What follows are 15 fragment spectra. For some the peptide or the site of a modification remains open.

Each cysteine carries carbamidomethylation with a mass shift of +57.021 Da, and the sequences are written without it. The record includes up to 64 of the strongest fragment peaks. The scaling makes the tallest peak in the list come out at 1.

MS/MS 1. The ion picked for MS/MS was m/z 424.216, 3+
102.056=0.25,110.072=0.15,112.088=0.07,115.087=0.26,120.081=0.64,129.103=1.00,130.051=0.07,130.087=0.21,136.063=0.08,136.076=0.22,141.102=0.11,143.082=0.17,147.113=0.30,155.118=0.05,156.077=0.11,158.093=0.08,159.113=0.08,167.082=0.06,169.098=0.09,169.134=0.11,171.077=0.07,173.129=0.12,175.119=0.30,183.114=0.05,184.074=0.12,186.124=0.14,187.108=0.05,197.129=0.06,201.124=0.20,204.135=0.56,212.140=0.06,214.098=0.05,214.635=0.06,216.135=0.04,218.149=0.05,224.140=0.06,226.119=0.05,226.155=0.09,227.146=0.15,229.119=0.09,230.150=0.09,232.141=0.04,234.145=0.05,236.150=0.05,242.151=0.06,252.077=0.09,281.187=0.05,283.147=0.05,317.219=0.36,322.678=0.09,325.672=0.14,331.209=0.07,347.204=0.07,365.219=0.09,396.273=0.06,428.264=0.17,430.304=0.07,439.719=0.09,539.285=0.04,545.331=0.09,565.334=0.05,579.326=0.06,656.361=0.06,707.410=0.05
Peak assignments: 129.103 y1-H2O, 204.135 y2, 317.219 y3, 147.113 y1, 102.056 imm. E, 130.087 y1-NH3, 186.124 y2-H2O, 545.331 y5, 230.150 b2, 159.113 y3++, 430.304 y4, 212.140 b2-H2O, 656.361 y6-H2O, 187.108 y2-NH3
Rank 1: TKS(+79.97)SLEDILGK
Confidence in the match: tentative, 50%
Other candidates: TKSS(+79.97)LEDILGK (tentative, 45%); T(+79.97)KSSLEDILGK (speculative, 5%)
Protein match: Spindle pole body-associated protein cut12 domain-containing protein (NCU01186, Q1K850)

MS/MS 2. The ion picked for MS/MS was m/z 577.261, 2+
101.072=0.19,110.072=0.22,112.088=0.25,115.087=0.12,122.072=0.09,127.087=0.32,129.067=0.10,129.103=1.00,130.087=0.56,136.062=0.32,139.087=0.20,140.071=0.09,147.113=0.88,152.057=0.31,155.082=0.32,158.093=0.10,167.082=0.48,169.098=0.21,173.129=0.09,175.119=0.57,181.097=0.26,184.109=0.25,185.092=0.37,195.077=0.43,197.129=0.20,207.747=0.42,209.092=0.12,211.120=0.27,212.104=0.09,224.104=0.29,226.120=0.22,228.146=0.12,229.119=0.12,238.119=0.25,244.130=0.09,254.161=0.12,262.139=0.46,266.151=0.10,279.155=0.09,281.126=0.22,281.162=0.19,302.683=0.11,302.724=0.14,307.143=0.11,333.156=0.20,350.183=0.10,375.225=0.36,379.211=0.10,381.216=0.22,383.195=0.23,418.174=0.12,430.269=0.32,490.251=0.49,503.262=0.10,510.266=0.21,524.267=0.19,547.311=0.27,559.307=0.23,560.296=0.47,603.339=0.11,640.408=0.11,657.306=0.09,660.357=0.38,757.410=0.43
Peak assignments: 129.103 y1-H2O, 147.113 y1, 130.087 y1-NH3, 490.251 y4, 262.139 y2, 757.410 y7, 660.357 y6, 375.225 y3, 383.195 int. PGID, 101.072 a1, 603.339 y5, 379.211 y7++, 212.104 b2-H3PO4, 244.130 y2-H2O
Rank 1: QT(+79.97)SPGIDLDK
Confidence in the match: tentative, 55%
Other candidates: QTS(+79.97)PGIDLDK (tentative, 45%)
Protein match: Ribosome biogenesis protein Alb1 (NCU01458, A3RNI0)

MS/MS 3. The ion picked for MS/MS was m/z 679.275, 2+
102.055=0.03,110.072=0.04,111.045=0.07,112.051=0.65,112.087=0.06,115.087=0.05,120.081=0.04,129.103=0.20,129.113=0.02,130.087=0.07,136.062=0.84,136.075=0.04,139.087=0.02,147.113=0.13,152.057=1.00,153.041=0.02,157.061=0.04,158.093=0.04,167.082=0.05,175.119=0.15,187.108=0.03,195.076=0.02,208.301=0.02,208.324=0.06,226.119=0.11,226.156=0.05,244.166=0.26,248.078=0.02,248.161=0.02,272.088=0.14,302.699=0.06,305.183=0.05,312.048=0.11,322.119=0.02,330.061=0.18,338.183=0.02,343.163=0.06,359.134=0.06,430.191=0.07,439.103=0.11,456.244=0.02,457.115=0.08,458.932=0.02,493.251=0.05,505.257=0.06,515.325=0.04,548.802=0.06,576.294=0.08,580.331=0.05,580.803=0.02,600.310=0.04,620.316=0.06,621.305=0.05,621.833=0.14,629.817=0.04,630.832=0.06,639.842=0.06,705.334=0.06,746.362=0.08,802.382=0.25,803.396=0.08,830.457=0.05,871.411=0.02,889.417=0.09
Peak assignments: 802.382 y7, 175.119 y1, 272.088 b3-H3PO4, 889.417 y8, 576.294 y5, 112.087 imm. R-NH3, 505.257 y4, 705.334 y6, 157.061 b2-H3PO4, 158.093 y1-NH3, 102.055 imm. E, 871.411 y8-H2O, 129.113 imm. R
Rank 1: SS(+79.97)DVSPEAMQAR
Confidence in the match: tentative, 40%
Other candidates: S(+79.97)SDVSPEAMQAR (tentative, 40%); SSDVS(+79.97)PEAMQAR (speculative, 10%)
Protein match: Guanine nucleotide-binding protein beta subunit (gnb-1, F5HH30)

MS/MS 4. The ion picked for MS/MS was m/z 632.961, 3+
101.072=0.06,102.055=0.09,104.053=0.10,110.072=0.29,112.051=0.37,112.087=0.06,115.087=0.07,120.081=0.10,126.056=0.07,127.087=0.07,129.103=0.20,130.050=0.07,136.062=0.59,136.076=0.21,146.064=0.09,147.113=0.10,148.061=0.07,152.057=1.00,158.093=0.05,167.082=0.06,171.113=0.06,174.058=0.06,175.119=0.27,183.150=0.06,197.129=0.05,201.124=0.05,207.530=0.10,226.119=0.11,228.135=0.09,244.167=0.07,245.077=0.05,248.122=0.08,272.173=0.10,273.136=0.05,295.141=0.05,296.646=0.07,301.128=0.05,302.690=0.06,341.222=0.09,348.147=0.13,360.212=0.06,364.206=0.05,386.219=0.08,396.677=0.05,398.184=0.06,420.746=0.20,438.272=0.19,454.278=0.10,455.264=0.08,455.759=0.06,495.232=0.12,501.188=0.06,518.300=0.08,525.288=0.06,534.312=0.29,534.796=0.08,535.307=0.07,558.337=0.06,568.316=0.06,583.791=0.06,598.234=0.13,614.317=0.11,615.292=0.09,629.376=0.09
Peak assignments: 110.072 imm. H, 136.076 imm. Y, 129.103 y1-H2O, 438.272 y4, 495.232 b4, 147.113 y1, 341.222 y3, 248.122 b4++, 296.646 b5++, 244.167 y2, 101.072 imm. Q, 398.184 b3, 171.113 y3++, 273.136 a2, 301.128 b2
Rank 1: HYPPPPQS(+79.97)AGSSATPPPK selected as M+1
Confidence in the match: tentative, 60%

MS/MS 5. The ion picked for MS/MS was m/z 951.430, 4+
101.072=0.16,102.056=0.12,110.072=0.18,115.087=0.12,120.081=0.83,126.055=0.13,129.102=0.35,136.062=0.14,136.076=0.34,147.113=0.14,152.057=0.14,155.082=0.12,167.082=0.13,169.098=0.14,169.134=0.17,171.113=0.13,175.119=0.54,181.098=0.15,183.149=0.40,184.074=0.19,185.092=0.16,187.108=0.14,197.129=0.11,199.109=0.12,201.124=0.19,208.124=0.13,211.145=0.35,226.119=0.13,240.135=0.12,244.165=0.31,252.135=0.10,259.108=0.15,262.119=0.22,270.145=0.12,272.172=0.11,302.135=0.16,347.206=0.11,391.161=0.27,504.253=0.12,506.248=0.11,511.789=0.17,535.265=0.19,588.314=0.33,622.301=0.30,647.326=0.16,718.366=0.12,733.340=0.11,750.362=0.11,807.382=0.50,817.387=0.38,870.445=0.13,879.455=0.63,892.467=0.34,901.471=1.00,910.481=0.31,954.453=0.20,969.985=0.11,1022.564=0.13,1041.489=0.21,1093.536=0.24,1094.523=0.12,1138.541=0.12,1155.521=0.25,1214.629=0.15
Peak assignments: 120.081 imm. F, 175.119 y1, 807.382 y8, 183.149 a2, 211.145 b2, 136.076 imm. Y, 622.301 y6, 391.161 int. QFD, 1155.521 y11, 262.119 int. GFG, 1041.489 y10, 954.453 y9, 535.265 y5, 110.072 imm. H, 101.072 imm. Q, 733.340 y7-NH3, 347.206 y3, 750.362 y7, 252.135 int. PPG
Rank 1: IPPGFGPVHGNSS(+79.97)PSGAYGNGGQFDAVNSFGQSGMATR
Confidence in the match: tentative, 55%
Other candidates: IPPGFGPVHGNS(+79.97)SPSGAYGNGGQFDAVNSFGQSGMATR (speculative, 20%); IPPGFGPVHGNSSPSGAY(+79.97)GNGGQFDAVNSFGQSGMATR (speculative, 10%)
Protein match: Nonsense-mediated mRNA decay factor (NCU00415, Q7RYP7)

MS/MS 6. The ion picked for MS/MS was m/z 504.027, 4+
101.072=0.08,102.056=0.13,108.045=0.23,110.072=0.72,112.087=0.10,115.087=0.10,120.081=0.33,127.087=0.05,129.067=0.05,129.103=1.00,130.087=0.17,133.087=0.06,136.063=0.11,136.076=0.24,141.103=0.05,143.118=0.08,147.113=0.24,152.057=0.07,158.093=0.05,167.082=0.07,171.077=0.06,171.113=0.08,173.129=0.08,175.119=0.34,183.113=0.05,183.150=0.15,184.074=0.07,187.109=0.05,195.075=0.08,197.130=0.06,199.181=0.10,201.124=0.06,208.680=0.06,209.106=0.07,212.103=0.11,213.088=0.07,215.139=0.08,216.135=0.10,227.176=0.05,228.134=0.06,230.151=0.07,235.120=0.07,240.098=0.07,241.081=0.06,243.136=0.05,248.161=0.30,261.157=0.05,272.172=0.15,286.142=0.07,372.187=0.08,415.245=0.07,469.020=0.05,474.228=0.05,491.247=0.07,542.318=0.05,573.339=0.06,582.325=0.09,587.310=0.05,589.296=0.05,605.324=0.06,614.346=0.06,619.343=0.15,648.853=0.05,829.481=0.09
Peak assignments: 129.103 y1-H2O, 248.161 y2, 147.113 y1, 130.087 y1-NH3, 619.343 y5, 102.056 imm. E, 829.481 y7, 101.072 a1, 240.098 b2-H2O, 491.247 y4, 230.151 y2-H2O, 415.245 y7++, 241.081 b2-NH3
Rank 1: QEISKEELLNPIKQDTK
Confidence in the match: good, 90%
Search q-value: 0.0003; Protein match: Inorganic pyrophosphatase (ipp-1, Q6MVH7)

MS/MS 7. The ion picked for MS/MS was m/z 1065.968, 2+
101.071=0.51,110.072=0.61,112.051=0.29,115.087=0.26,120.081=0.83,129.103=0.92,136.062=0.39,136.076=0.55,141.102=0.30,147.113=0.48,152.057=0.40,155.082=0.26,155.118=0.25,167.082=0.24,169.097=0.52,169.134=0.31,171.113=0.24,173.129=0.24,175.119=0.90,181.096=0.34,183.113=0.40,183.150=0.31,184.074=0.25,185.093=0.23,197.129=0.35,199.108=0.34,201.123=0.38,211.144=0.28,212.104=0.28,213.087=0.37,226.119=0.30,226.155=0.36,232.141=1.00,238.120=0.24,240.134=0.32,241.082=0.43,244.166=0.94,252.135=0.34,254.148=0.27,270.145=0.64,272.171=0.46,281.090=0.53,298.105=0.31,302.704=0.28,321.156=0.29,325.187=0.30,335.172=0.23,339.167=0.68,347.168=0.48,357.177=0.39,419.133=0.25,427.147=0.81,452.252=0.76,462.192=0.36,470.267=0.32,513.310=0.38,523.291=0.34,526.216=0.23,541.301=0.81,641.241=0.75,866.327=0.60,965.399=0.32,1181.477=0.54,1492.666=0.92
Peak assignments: 232.141 y2, 1492.666 y14, 175.119 y1, 541.301 b6-H3PO4, 270.145 b3-H2O, 866.327 y8, 1181.477 y11, 347.168 y3, 183.113 b2-H2O, 357.177 b4-H3PO4, 201.123 b2, 462.192 y4, 965.399 y9, 470.267 b5-H3PO4, 173.129 a2
Rank 1: SISS(+79.97)LAPTISEVGTMDDDGR
Confidence in the match: tentative, 40%
Other candidates: SIS(+79.97)SLAPTISEVGTMDDDGR (speculative, 30%); S(+79.97)ISSLAPTISEVGTMDDDGR (speculative, 30%)
Protein match: Peroxisomal membrane protein (pex3, Q7SBJ5)

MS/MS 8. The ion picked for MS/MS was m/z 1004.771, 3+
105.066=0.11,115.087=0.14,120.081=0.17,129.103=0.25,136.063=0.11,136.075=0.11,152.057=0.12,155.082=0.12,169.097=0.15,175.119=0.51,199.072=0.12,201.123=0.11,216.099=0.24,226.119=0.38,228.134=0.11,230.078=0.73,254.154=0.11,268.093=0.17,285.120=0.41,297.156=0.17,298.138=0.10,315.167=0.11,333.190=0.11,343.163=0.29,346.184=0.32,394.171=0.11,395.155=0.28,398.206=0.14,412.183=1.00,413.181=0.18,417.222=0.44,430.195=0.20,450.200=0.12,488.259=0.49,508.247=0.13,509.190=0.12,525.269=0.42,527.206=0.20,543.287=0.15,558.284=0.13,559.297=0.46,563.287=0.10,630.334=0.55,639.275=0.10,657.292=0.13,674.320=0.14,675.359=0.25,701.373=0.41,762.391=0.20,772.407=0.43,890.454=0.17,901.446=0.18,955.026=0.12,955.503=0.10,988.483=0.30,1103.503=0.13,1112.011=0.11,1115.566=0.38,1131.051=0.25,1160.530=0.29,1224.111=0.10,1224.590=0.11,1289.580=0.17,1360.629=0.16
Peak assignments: 412.183 b4-H2O, 230.078 b2, 630.334 y7, 175.119 y1, 488.259 y5, 559.297 y6, 417.222 y4, 772.407 y9, 525.269 b5-H2O, 701.373 y8, 226.119 int. PGA, 346.184 y3, 988.483 y11, 343.163 b3, 1160.530 y13, 430.195 b4, 901.446 y10, 297.156 int. PGAA, 1289.580 y14, 1360.629 y15, 674.320 b6, 1103.503 y12, 657.292 b6-NH3, 155.082 int. PG, 201.123 int. LS, 228.134 int. NL, 315.167 a3
Rank 1: DNLSLMPGAADDATS(+79.97)LAEGDSEAAAAAAGNR
Confidence in the match: tentative, 60%
Other candidates: DNLSLMPGAADDAT(+79.97)SLAEGDSEAAAAAAGNR (tentative, 40%)
Protein match: Lipase/esterase (NCU07059, Q7S5V8)

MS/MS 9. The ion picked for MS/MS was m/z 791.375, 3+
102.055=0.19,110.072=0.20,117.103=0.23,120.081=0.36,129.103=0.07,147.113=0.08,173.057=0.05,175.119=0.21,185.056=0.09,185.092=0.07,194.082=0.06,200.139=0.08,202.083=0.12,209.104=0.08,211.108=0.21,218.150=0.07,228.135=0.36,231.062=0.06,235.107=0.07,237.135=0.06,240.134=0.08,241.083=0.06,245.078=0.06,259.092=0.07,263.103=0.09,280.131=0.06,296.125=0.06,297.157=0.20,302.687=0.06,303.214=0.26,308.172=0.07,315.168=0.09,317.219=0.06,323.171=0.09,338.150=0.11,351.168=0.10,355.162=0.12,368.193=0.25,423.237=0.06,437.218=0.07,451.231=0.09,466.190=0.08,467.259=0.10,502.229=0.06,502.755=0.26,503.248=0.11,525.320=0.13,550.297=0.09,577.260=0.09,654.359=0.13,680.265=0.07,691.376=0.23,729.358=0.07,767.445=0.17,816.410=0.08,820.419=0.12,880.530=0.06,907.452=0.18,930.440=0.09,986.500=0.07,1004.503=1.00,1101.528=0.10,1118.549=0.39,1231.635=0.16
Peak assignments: 1004.503 y9, 1118.549 y10, 228.135 b2, 120.081 imm. F, 303.214 y2, 502.755 y9++, 368.193 b4-H2O, 691.376 y6, 211.108 b2-NH3, 175.119 y1, 297.157 b3-H2O, 102.055 imm. E, 907.452 y8, 1231.635 y11, 820.419 y7, 467.259 b5-H2O, 1101.528 y10-NH3, 315.168 b3, 930.440 b9-H3PO4, 263.103 int. DF, 200.139 a2, 235.107 int. DF-CO, 185.092 int. PS, 986.500 y9-H2O, 729.358 b7-H2O
Rank 1: VQSAVDFS(+79.97)NLLNPSESTAEKR
Confidence in the match: tentative, 50%
Other candidates: VQS(+79.97)AVDFSNLLNPSESTAEKR (tentative, 50%)
Protein match: DNA-binding protein cre-1 (cre-1, O59958)

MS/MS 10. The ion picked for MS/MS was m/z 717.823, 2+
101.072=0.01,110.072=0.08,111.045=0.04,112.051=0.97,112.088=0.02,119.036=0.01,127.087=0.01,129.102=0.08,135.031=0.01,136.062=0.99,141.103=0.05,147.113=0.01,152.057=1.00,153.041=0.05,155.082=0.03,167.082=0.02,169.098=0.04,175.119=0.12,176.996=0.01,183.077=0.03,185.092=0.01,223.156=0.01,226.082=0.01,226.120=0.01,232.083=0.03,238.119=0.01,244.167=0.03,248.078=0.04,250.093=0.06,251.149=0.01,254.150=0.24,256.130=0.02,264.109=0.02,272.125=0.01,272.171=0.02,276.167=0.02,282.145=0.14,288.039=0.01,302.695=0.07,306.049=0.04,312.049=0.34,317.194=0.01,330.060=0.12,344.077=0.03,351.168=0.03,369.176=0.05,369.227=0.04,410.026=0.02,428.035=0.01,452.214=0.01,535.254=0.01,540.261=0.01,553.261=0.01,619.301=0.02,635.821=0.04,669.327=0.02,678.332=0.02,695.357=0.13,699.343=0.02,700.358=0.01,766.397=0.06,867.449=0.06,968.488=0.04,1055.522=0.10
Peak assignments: 282.145 b3-H3PO4, 695.357 y6, 175.119 y1, 1055.522 y10, 110.072 imm. H, 766.397 y7, 867.449 y8, 369.176 b4-H3PO4, 968.488 y9, 183.077 b2-H3PO4, 678.332 y6-NH3, 112.088 imm. R-NH3, 276.167 y2
Rank 1: (+42.01)-AS(+79.97)VSTTAPNAHTR
Confidence in the match: good, 90%
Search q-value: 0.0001; Protein match: CRO1 protein (NCU06821, F5HH14)

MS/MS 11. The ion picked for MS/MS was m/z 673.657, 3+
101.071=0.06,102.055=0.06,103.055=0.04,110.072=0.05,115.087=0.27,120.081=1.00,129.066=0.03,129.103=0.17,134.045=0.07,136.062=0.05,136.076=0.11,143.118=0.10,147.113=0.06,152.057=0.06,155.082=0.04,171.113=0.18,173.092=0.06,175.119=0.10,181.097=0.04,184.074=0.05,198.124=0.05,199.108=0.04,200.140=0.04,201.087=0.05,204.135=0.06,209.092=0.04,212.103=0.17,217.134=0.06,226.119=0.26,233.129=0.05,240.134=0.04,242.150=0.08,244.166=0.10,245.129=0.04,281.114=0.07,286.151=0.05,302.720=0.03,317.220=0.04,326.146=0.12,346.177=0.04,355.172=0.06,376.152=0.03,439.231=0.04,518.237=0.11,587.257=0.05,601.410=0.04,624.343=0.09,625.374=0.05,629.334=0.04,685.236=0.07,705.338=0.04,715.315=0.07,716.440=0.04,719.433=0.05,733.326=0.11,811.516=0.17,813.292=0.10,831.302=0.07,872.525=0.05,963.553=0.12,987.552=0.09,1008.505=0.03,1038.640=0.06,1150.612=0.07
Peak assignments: 120.081 imm. F, 129.103 y1-H2O, 963.553 y9, 518.237 b4-H3PO4, 136.076 imm. Y, 733.326 b6-H3PO4, 813.292 b6-H2O, 685.236 b5-H2O, 831.302 b6, 147.113 y1, 204.135 y2, 101.071 imm. Q, 102.055 imm. E, 355.172 b3-H3PO4, 286.151 b2, 719.433 y7, 317.220 y3, 346.177 int. PFT
Rank 1: RES(+79.97)YSQPQPFTTSLLGK
Confidence in the match: good, 95%
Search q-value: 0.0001; Protein match: DUF7896 domain-containing protein (NCU09335, Q7S132)

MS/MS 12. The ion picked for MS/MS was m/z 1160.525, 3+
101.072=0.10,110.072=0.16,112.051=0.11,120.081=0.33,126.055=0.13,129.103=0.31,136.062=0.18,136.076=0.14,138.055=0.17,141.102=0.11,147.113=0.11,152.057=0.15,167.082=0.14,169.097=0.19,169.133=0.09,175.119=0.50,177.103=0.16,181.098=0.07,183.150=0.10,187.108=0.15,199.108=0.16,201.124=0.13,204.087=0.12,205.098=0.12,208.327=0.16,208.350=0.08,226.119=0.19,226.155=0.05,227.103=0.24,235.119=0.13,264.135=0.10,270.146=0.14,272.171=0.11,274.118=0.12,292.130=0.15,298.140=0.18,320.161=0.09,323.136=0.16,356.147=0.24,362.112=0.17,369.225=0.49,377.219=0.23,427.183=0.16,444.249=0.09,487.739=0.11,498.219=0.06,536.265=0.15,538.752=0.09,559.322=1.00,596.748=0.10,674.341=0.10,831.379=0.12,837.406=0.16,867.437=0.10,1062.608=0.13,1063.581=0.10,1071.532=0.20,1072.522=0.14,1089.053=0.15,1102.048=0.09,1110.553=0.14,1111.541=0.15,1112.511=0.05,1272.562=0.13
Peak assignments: 559.322 y5, 175.119 y1, 120.081 imm. F, 1071.532 y9, 110.072 imm. H, 837.406 y7, 323.136 b3, 536.265 y9++, 136.076 imm. Y, 831.379 b17-H3PO4++, 487.739 y8++, 674.341 y6, 101.072 imm. Q
Rank 1: (-17.03)-QNPPLS(+79.97)PSTSSHTSTSSFSLTSNPHYDPSVTR
Confidence in the match: speculative, 25%
Other candidates: (-17.03)-QNPPLSPSTSSHTSTSS(+79.97)FSLTSNPHYDPSVTR (speculative, 5%); (-17.03)-QNPPLSPS(+79.97)TSSHTSTSSFSLTSNPHYDPSVTR (speculative, 5%); (-17.03)-QNPPLSPSTSS(+79.97)HTSTSSFSLTSNPHYDPSVTR (speculative, 5%)

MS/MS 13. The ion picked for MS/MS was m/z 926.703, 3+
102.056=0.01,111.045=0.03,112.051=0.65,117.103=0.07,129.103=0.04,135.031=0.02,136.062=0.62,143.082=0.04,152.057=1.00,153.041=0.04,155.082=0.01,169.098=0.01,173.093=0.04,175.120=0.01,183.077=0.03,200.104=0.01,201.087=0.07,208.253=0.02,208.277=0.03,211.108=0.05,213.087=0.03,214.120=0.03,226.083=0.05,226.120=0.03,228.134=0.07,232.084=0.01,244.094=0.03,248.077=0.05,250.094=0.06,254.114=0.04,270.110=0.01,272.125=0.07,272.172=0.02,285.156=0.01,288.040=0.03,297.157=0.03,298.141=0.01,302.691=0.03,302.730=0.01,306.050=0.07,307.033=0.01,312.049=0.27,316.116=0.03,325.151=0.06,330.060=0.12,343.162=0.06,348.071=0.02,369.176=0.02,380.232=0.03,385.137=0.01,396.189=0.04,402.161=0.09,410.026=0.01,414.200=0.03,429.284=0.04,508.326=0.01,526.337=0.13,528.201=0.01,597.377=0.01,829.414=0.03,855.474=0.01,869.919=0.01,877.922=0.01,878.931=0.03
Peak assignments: 526.337 y5, 228.134 b2, 343.162 b3, 325.151 b3-H2O, 211.108 b2-NH3, 129.103 y1-H2O, 396.189 b4-H2O, 429.284 y4, 414.200 b4, 102.056 imm. E, 855.474 y9, 597.377 y6
Rank 1: VQDAEATETVS(+79.97)DADDT(+79.97)DSGNAPPGKK
Confidence in the match: speculative, 20%
Other candidates: VQDAEAT(+79.97)ETVSDADDT(+79.97)DSGNAPPGKK (speculative, 15%); VQDAEATET(+79.97)VSDADDT(+79.97)DSGNAPPGKK (speculative, 15%); VQDAEAT(+79.97)ETVS(+79.97)DADDTDSGNAPPGKK (speculative, 10%)

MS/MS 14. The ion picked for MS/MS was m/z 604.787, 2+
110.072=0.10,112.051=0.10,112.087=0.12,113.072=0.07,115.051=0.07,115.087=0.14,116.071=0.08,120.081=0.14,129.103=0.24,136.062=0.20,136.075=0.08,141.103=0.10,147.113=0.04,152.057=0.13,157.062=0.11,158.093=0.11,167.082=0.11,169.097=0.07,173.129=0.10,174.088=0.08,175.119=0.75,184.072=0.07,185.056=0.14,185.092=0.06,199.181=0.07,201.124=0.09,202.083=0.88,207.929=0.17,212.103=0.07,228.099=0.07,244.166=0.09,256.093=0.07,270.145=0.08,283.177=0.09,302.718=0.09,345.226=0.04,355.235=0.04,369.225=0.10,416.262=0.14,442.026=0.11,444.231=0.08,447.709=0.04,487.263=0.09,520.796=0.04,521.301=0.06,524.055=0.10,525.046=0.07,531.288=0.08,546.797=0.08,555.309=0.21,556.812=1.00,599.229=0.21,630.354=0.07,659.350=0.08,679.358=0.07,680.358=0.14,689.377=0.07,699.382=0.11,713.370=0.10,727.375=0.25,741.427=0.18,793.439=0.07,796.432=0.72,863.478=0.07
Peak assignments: 202.083 b2, 175.119 y1, 796.432 y7-H3PO4, 416.262 y3, 185.056 b2-NH3, 112.087 imm. R-NH3, 699.382 y6-H3PO4, 158.093 y1-NH3, 531.288 y4, 174.088 a2, 630.354 y5, 184.072 b2-H2O, 447.709 y7++
Rank 1: SNLPS(+79.97)VDQLR
Confidence in the match: firm, 99%
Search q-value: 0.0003; Protein match: GYF domain-containing protein (NCU09657, Q7S266)

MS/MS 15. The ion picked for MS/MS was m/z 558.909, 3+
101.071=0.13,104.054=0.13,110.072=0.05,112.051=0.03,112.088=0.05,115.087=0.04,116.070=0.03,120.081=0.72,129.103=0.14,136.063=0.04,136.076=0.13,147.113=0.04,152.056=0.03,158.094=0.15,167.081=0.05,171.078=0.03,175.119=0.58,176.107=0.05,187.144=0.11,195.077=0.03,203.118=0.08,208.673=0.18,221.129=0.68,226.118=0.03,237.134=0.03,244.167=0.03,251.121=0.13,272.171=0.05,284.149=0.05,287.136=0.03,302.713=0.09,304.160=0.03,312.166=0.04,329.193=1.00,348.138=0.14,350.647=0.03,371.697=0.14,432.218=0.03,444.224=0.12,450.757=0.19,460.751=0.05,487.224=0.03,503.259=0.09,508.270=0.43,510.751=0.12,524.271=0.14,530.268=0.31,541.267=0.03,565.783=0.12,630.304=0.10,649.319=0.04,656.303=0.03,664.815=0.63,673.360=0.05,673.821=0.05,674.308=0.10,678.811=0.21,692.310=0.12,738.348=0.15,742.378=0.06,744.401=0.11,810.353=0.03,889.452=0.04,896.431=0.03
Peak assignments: 120.081 imm. F, 221.129 a2, 664.815 y11-H3PO4++, 175.119 y1, 508.270 y8++, 450.757 y7++, 738.348 y12-H3PO4++, 158.094 y1-NH3, 101.071 imm. Q, 565.783 y9++, 744.401 y6, 630.304 y10++, 503.259 y4, 112.088 imm. R-NH3, 432.218 y3, 304.160 y2, 287.136 y2-NH3
Rank 1: TFS(+79.97)EDDRIQAQER
Confidence in the match: firm, 98%
Protein match: Zuotin (NCU03009, Q1K934)

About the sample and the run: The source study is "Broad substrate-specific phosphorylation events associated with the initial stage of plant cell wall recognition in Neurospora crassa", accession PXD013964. This one is from Neurospora crassa. The digesting enzyme was trypsin. Data were collected on Q Exactive.